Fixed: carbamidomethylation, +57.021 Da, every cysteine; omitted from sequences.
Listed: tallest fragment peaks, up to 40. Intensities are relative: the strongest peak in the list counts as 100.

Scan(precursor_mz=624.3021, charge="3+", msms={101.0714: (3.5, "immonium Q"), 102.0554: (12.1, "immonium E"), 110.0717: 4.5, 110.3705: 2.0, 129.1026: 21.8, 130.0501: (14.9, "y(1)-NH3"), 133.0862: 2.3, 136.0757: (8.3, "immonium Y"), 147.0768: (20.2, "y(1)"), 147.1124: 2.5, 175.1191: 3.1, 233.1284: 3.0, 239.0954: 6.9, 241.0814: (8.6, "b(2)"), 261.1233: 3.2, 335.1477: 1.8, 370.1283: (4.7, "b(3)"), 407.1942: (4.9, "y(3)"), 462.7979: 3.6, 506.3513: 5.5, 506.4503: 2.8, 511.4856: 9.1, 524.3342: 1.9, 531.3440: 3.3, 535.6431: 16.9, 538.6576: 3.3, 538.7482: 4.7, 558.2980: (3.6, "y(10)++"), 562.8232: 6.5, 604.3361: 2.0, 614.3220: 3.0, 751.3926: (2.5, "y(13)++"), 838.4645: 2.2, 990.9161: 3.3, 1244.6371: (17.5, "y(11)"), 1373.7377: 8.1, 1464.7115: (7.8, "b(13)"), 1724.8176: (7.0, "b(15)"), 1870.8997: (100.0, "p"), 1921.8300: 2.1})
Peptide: [Gln->pyro-Glu]-QEEEKEAQRPGAKPYQ
Estimated confidence: very likely
PTMs: cyclisation to pyroglutamate on the N-terminus
Molecular formula: C80H123N23O29
Matched intensity: 63%
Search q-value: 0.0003
Species: Trypanosoma brucei

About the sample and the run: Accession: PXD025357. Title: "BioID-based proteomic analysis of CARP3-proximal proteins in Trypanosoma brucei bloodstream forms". The sample was sourced from Trypanosoma brucei. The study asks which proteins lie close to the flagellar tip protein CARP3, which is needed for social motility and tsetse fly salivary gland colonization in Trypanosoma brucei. Sample details: material: cells; time: bloodstream form. Cleavage enzyme: trypsin. Instrument for these spectra: Q Exactive. The software merged each recognised isotope cluster into one peak at charge 1.